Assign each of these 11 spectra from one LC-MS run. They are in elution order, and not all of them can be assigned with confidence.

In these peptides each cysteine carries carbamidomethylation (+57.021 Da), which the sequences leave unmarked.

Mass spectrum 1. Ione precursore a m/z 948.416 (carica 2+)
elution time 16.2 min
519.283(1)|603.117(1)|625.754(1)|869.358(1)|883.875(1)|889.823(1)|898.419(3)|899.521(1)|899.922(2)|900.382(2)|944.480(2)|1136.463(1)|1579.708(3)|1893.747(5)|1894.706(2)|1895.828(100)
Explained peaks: y10 (944.48) | y16 (1579.71) | parent (1895.83)
What it could be:
  GGSDGTPRGS[Phospho]PSPASVSSGR: possible, 40%
  GGSDGT[Phospho]PRGSPSPASVSSGR: unlikely, 15%
Positional isomers that this scan does not fully resolve.

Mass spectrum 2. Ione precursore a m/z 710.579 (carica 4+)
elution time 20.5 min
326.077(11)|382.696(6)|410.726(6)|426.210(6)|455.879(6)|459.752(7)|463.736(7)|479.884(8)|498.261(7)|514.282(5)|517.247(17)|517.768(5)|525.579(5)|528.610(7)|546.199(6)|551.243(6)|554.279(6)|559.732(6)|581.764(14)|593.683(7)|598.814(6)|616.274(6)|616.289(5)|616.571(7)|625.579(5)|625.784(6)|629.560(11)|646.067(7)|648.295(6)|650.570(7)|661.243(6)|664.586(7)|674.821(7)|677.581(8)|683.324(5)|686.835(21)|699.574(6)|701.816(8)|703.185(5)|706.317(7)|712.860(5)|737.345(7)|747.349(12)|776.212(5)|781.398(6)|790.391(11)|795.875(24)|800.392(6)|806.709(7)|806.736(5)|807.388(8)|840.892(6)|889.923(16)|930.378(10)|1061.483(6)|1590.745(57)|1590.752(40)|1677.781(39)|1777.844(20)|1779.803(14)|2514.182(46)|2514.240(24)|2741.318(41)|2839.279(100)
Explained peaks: y5 (737.35) | y11(2+) (683.32) | y11(3+) (455.88) | y12(2+) (747.35) | y13 (1590.75) | y13(2+) (795.88) | y14 (1677.78) | y15(2+) (889.92) | y22 (2514.24) | b3 (326.08) | b10 (1061.48) | b11(2+) (581.76) | y8-H2O(2+) (517.25) | y10-H3PO4(2+) (598.81) | y14-H3PO4(2+) (790.39) | b9-H2O (930.38) | b12-H2O(2+) (616.27) | b16-H3PO4(2+) (781.40) | parent-NH3(4+) (706.32)
What it could be:
  SGT[Phospho]PPRQGSITSPQANEQSVT[Phospho]PQRR: possible, 40%
  S[Phospho]GTPPRQGSITSPQANEQSVT[Phospho]PQRR: unlikely, 30%
  SGT[Phospho]PPRQGSITSPQANEQS[Phospho]VTPQRR: unlikely, 10%
  S[Phospho]GTPPRQGSITSPQANEQS[Phospho]VTPQRR: unlikely, 5%
Positional isomers that this scan does not fully resolve.

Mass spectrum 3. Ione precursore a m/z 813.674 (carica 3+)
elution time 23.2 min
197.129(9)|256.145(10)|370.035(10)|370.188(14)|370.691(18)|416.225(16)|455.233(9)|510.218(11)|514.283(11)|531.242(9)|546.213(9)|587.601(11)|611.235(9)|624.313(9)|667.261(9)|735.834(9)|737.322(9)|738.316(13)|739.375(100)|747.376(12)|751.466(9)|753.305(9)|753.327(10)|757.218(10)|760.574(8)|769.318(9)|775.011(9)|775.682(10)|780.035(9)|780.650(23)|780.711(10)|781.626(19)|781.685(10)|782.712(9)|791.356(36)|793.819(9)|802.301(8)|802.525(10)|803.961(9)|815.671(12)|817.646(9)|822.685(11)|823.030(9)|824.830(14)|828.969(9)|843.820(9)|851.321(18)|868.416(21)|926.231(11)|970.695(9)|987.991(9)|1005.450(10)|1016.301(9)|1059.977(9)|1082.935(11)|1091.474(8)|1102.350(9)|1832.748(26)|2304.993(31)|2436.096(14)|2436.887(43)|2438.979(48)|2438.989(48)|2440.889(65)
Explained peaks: y4 (416.23) | y7 (739.38) | y7(2+) (370.19) | y8 (868.42) | y11(2+) (611.24) | y16(2+) (824.83) | y18 (1832.75) | b5 (510.22) | b8 (791.36) | y6-H2O (624.31) | parent (2438.99)
What it could be:
  EEGPPPPSPDGASS[Phospho]DAEPEPPSGR: possible, 55%
  EEGPPPPSPDGAS[Phospho]SDAEPEPPSGR: unlikely, 35%
Positional isomers that this scan does not fully resolve.

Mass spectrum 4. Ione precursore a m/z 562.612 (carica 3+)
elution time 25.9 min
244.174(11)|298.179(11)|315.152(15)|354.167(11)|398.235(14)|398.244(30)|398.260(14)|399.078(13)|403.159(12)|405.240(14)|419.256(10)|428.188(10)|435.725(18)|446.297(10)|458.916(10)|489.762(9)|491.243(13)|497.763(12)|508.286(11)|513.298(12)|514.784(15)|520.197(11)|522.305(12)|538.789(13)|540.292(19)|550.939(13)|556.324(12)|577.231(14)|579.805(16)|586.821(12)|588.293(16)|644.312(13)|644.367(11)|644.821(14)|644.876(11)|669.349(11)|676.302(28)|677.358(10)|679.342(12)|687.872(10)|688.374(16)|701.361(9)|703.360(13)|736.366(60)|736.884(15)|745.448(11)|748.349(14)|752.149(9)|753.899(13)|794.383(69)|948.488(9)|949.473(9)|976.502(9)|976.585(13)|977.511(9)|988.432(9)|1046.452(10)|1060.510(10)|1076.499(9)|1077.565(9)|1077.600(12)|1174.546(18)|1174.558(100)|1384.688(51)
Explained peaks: y4 (398.24) | y6 (676.30) | y11 (1174.55) | y12(2+) (644.31) | y13 (1384.69) | y14(2+) (736.37) | y14(3+) (491.24) | y11-H3PO4(2+) (538.79)
What it could be:
  VDSPLPSDKAPT[Phospho]PPGK: probable, 90%
Elemental formula: C71H117N18O27P
Calculated monoisotopic mass: 1684.8073 Da
Order not shown by the fragments: V1-D2, P6-A10, P11-T12, P13-K16

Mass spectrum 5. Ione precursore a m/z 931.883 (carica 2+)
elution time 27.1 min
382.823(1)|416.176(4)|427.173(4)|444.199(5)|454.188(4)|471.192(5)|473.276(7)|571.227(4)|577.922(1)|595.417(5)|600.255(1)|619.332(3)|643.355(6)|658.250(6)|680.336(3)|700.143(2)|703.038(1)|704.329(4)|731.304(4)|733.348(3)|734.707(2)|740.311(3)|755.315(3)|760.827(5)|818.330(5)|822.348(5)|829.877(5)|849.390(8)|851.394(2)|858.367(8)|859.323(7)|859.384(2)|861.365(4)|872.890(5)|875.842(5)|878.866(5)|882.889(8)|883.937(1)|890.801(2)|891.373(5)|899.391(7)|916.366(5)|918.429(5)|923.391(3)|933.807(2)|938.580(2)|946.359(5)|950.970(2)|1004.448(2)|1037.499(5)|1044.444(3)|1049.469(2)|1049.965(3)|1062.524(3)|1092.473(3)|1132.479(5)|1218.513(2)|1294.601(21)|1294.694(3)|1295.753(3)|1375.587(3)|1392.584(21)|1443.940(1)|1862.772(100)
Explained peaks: y5 (571.23) | y6 (658.25) | y9 (859.32) | y10 (946.36) | y12 (1132.48) | y14 (1392.58) | y15(2+) (740.31) | b4 (471.19) | b6 (731.30) | b7 (818.33) | b9 (1004.45) | y8-H3PO4 (704.33) | y14-H3PO4 (1294.60) | b8-H2O (899.39) | b14-H2O (1375.59) | parent-H3PO4(2+) (882.89) | parent (1862.77)
What it could be:
  GYYSPYSVSGSGSTAGS[Phospho]R: possible, 60%
  GYYSPYSVSGSGST[Phospho]AGSR: unlikely, 30%
  GYYSPYSVSGSGS[Phospho]TAGSR: unlikely, 5%
Positional isomers that this scan does not fully resolve.

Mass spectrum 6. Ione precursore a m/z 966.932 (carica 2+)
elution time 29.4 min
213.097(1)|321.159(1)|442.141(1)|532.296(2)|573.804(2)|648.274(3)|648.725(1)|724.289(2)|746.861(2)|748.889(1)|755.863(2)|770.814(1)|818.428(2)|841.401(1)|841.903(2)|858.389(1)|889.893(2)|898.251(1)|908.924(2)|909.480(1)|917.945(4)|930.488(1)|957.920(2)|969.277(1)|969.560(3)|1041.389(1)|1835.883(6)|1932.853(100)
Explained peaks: y14(2+) (755.86) | y16(2+) (889.89) | b6 (648.27) | y14-H2O(2+) (746.86) | parent-H3PO4(2+) (917.95) | parent-H2O(2+) (957.92) | parent (1932.85)
What it could be:
  GPST[Phospho]PKS[Phospho]PGASNFSTLPK: unlikely, 20%
  GPS[Phospho]TPKS[Phospho]PGASNFSTLPK: unlikely, 10%
  GPST[Phospho]PKSPGASNFS[Phospho]TLPK: unlikely, 5%
Positional isomers that this scan does not fully resolve.

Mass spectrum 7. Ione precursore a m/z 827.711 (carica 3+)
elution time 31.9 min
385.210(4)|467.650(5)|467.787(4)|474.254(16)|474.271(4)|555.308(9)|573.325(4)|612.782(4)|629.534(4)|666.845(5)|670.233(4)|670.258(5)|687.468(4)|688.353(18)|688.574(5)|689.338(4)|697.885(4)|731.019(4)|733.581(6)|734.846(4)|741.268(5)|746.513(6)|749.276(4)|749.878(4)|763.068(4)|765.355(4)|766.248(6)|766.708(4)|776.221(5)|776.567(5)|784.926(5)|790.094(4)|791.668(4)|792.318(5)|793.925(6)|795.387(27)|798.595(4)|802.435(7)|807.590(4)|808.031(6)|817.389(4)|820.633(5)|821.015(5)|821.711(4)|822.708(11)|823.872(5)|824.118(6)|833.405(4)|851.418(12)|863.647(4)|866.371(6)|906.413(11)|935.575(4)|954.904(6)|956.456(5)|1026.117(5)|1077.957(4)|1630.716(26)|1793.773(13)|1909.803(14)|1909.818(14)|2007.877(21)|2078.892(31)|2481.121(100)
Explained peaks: y8 (802.44) | y12(2+) (612.78) | y15 (1630.72) | y16 (1793.77) | y17(2+) (954.90) | y18 (2007.88) | y19 (2078.89) | b5 (474.25) | b6 (573.33) | b7 (688.35) | b8 (851.42) | b4-H2O (385.21) | b6-H2O (555.31) | b8-H2O (833.41) | parent-H2O(3+) (821.71) | parent (2481.12)
What it could be:
  STTLAVDYPKT[Phospho]PTGS[Phospho]PATEVSAK: likely, 80%
  STTLAVDYPKT[Phospho]PT[Phospho]GSPATEVSAK: unlikely, 5%
Positional isomers that this scan does not fully resolve.

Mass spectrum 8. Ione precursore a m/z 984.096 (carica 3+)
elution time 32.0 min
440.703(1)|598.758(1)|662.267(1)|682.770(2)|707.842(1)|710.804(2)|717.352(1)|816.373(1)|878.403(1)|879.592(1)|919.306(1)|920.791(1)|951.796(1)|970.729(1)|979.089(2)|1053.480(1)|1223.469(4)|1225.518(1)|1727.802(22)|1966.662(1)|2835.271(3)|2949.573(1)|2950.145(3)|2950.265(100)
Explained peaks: y13(2+) (710.80) | y16 (1727.80) | b5 (662.27) | b10 (1223.47) | parent (2950.27)
What it could be:
  ERECSPSS[Phospho]PLPPLPEDEEGSEVTNSK: possible, 40%
  ERECSPS[Phospho]SPLPPLPEDEEGSEVTNSK: unlikely, 10%
  ERECS[Phospho]PSSPLPPLPEDEEGSEVTNSK: unlikely, 5%
Positional isomers that this scan does not fully resolve.

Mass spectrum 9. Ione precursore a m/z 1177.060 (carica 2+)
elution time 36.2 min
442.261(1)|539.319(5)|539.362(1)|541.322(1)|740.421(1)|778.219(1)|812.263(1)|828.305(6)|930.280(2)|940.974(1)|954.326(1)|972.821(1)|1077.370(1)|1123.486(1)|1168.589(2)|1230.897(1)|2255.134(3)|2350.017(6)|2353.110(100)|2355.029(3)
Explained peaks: y4 (442.26) | y5 (539.32) | y18(2+) (940.97) | b7 (828.31) | b10 (1123.49)
What it could be:
  MPDEPEEPVVAVSS[Phospho]PAVPPPTK: possible, 45%
  MPDEPEEPVVAVS[Phospho]SPAVPPPTK: unlikely, 15%
Positional isomers that this scan does not fully resolve.

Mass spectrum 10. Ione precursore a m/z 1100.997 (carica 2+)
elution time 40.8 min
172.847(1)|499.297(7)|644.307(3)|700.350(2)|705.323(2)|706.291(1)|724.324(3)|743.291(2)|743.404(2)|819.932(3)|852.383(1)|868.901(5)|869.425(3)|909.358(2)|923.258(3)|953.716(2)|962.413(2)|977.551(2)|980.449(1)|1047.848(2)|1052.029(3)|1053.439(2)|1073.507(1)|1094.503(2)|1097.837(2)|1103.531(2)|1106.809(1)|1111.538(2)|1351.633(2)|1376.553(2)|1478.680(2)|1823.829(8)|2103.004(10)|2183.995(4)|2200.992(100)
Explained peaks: y4 (499.30) | y15(2+) (868.90) | y16 (1823.83) | b9 (980.45) | b13 (1478.68) | y6-NH3 (706.29) | y12-H3PO4(2+) (700.35) | b9-H2O (962.41) | parent (2200.99)
What it could be:
  TEFSPAAFEQEQLGS[Phospho]PQVR: probable, 90%
Elemental formula: C93H142N25O35P
Calculated monoisotopic mass: 2199.9838 Da
Order not shown by the fragments: T1-F3, P5-E9, Q10-L13, G14-S15, P16-R19

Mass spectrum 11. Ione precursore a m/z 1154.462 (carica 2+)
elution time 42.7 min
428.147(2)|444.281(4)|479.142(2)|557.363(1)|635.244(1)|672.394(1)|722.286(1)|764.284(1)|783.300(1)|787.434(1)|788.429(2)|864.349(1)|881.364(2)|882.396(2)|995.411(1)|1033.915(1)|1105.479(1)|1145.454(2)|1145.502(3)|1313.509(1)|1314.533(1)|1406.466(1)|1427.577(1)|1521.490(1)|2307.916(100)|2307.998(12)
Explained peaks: y4 (444.28) | y5 (557.36) | y6 (672.39) | y7 (787.43) | y11 (1313.51) | y12 (1427.58) | b8 (881.36) | b9 (995.41) | b12 (1406.47) | b13 (1521.49) | b7-H2O (764.28) | parent-H3PO4(2+) (1105.48) | parent-H2O(2+) (1145.45) | parent (2307.92)
What it could be:
  GGEFDEFVNDDT[Phospho]DDDLPISK: probable, 90%
Elemental formula: C95H139N22O43P
Calculated monoisotopic mass: 2306.9104 Da
Order not shown by the fragments: G1-V8, D10-T12, P17-K20

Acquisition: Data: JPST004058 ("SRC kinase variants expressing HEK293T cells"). The analysed material came from Homo sapiens. The sample: strain: HEK293T; material: cell lysate; extract: TiO2 phosphopeptide enrichment; genotype: GFP only (control). The protease used was trypsin.